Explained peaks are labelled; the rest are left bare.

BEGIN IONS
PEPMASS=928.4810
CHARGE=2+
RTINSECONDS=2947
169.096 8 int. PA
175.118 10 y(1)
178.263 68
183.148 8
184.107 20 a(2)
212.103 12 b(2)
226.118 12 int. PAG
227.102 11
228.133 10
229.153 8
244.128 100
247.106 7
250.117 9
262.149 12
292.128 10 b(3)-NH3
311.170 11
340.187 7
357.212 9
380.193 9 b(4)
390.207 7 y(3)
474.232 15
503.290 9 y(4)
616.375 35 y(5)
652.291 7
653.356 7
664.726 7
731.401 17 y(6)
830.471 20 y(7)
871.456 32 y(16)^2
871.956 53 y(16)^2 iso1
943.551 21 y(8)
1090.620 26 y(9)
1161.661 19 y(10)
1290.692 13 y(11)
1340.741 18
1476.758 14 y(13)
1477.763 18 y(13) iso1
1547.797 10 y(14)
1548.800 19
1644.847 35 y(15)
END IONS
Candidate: NPPAGEEAFLVDLITNR [confident, 99%]
Monoisotopic mass: 1854.9476 Da
Share of listed intensity explained: 55%
Precursor neutral mass: 1854.947 Da

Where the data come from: Proteins were proteolysed with trypsin. How were the spectra acquired? On Orbitrap Fusion Lumos, using HCD.